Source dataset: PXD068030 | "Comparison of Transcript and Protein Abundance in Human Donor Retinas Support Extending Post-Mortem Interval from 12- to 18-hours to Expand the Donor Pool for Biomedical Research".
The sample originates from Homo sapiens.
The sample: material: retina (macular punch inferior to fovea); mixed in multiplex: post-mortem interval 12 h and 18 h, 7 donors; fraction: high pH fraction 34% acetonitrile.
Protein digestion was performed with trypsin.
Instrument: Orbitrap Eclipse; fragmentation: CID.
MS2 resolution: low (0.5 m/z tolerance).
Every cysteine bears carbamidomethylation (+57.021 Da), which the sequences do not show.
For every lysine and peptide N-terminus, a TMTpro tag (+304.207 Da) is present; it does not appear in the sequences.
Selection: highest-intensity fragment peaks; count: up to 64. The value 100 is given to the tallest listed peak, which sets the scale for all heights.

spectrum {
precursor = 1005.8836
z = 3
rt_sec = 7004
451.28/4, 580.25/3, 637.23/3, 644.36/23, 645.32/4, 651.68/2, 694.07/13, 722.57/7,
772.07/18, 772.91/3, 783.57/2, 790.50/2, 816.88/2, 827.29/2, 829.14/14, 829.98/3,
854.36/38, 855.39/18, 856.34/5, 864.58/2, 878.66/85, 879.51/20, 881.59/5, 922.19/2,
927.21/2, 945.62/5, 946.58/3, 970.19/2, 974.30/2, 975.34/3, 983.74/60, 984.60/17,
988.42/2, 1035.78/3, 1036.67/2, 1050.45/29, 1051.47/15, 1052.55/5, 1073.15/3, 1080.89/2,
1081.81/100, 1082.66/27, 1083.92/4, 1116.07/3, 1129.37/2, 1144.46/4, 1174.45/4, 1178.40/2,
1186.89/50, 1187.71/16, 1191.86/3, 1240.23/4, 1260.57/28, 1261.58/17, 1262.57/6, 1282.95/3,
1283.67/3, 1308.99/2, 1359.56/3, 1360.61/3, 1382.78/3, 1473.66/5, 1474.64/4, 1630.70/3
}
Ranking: {"YAHLVDVGQVGVNVPIPVPLPM[Oxidation]FSF": 0.90}
Modifications: oxidation on M22
Chemical formula: C137[13C]7H220N30[15N]2O36S
Monoisotopic mass: 3014.6264 Da
Mass error: +0.8 ppm
Bond coverage: 8 of 24
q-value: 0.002
Source protein: Methylmalonate-semialdehyde/malonate-semialdehyde dehydrogenase [acylating], mitochondrial (ALDH6A1, Q02252)
Species: Homo sapiens
Measured neutral mass: 3014.629 Da
Specificity: one end was not made by the enzyme
Assignments: 580.25 = b8++, 644.36 = b9++ or y5, 694.07 = b10++, 772.07 = b12++, 829.14 = b13++, 854.36 = y7, 855.39 = y7 isotope, 878.66 = b14++, 983.74 = b16++, 1050.45 = y9, 1051.47 = y9 isotope, 1081.81 = b18++, 1186.89 = b20++, 1260.57 = y11, 1261.58 = y11 isotope, 1359.56 = y12, 1360.61 = y12 isotope, 1473.66 = y13, 1474.64 = y13 isotope